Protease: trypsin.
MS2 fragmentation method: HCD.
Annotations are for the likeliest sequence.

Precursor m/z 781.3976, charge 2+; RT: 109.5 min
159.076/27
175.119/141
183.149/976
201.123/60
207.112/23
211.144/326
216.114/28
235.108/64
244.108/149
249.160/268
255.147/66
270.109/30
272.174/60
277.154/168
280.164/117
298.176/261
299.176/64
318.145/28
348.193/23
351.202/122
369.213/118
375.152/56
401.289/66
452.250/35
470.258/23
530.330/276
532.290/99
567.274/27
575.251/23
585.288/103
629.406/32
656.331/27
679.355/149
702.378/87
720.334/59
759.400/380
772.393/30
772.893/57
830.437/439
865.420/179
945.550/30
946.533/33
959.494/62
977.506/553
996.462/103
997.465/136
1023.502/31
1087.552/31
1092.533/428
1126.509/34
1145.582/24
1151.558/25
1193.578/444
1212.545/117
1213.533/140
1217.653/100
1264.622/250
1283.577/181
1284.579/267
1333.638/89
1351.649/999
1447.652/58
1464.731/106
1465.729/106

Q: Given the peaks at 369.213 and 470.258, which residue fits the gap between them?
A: Here the gap is 101.045, a match for threonine (T) with its residue mass of 101.048.

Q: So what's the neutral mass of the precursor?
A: Using (m/z − 1.00728) × 2, the mass is 1560.781 Da.

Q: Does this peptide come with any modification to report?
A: Nope.

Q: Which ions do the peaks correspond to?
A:
- 175.119: y1
- 401.289: y3
- 530.330: y4
- 702.378: y6
- 759.400: y7
- 830.437: y8
- 977.506: y9
- 1092.533: y10
- 1193.578: y11
- 1264.622: y12
- 1351.649: y13
- 1464.731: y14
- 211.144: b2
- 298.176: b3
- 369.213: b4
- 470.258: b5
- 585.288: b6
- 959.494: y9-H2O
- 1333.638: y13-H2O
- 280.164: b3-H2O
- 351.202: b4-H2O
- 452.250: b5-H2O
- 567.274: b6-H2O
- 183.149: a2
- 772.393: precursor-H2O(2+)
- 159.076: int. SA
- 201.123: int. IS
- 375.152: int. SATD
- 1465.729: y14 13C

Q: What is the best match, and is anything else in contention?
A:
- PISATDFAGGDEIIR	high, 99%

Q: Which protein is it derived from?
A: PorV/PorQ family protein (Bd3145, Q6MIL0, Bdellovibrio bacteriovorus), residues 201 to 215.

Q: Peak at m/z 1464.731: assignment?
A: The signal at m/z 1464.731 corresponds to y14, namely the last 14 residues (ISATDFAGGDEIIR), charge 1+.

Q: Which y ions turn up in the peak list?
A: y1, y3, y4, y6, y7, y8, y9, y10, y11, y12, y13 and y14.

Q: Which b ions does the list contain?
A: b2, b3, b4, b5 and b6.